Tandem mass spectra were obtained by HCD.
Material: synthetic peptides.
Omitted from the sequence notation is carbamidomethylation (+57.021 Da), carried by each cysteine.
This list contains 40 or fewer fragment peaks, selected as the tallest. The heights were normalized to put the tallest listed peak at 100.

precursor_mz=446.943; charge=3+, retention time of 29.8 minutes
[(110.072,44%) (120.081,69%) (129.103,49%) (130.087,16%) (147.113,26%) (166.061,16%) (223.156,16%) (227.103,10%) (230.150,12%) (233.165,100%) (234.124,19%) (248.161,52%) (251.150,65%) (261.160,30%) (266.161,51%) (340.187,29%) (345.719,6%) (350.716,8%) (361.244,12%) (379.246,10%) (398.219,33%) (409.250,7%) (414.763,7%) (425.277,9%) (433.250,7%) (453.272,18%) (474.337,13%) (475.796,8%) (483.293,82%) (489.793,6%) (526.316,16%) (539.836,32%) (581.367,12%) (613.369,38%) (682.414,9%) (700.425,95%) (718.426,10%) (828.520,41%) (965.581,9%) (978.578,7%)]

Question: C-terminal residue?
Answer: The residue is lysine (K).

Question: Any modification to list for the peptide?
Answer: The answer is no.

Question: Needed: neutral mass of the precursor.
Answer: It comes to 1337.807 Da, via (m/z − 1.00728) × 3.

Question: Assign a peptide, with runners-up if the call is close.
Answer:
#1 IFLHKPELITK	firm, 99%

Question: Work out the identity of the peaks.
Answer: imm. H (110.072), imm. F (120.081), y1-H2O (129.103), y1-NH3 (130.087), y1 (147.113), int LH-CO (223.156), int PE (227.103), y2-H2O (230.150), a2 (233.165), y2 (248.161), int LH (251.150), b2 (261.160), int HK (266.161), int PEL (340.187), y6++ (350.716), y3 (361.244), int LHK (379.246), int FLH (398.219), y10+++ (409.250), y7++ (414.763), b7++ (433.250), int PELI (453.272), y8++ (483.293), b8++ (489.793), int FLHK (526.316), y9++ (539.836), y10++ (613.369), y6-H2O (682.414), y6 (700.425), y7 (828.520), y8 (965.581), b8 (978.578)